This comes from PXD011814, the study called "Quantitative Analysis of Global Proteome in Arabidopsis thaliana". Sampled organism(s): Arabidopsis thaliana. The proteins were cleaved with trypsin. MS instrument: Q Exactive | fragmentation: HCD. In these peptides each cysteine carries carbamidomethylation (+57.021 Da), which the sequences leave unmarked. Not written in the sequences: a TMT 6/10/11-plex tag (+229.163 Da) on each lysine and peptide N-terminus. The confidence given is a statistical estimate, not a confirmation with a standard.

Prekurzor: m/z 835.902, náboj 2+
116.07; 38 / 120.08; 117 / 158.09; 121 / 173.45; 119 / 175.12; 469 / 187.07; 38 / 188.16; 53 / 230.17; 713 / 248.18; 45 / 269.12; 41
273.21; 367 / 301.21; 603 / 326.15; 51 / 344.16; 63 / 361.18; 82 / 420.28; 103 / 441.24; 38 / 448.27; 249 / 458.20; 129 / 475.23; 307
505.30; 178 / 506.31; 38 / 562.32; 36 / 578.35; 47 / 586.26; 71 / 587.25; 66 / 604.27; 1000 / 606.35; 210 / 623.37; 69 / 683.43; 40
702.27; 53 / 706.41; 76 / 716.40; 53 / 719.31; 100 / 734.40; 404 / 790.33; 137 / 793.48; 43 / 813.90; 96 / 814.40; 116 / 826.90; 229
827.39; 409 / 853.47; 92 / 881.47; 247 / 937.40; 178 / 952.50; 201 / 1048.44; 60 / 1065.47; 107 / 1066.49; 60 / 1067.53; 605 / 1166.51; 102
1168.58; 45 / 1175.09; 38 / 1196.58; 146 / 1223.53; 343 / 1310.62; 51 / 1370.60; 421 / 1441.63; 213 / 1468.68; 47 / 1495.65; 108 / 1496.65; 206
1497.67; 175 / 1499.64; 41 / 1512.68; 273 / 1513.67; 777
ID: AFGTQFADENGER
How sure: 99%
Alternatives: none close
Modified residues: only the fixed ones; Elemental formula: C69[13C]4H108N19[15N]O25; Theoretical neutral mass: 1669.7899 Da; Share of listed intensity explained: 77%; Bonds covered: 11 of 12; Precursor neutral mass: 1669.789 Da; Order not shown by the fragments: G11-E12
Marked peaks: 120.08 imm F, 158.09 y1-NH3, 175.12 y1, 187.07 int(AD), 230.17 tag ion, 273.21 a1, 301.21 b1, 344.16 y3-NH3, 361.18 y3, 420.28 a2, 448.27 b2, 458.20 y4-NH3, 475.23 y4, 505.30 b3, 578.35 a4, 586.26 y5-H2O, 587.25 y5-NH3, 604.27 y5, 606.35 b4, 702.27 y6-NH3, 706.41 a5, 716.40 b5-H2O, 719.31 y6, 734.40 b5, 790.33 y7, 826.90 precursor-H2O++, 827.39 precursor-NH3++, 853.47 a6, 881.47 b6, 937.40 y8, 952.50 b7, 1048.44 y9-NH3, 1065.47 y9, 1067.53 b8, 1166.51 y10, 1168.58 a9, 1196.58 b9, 1223.53 y11, 1310.62 b10, 1370.60 y12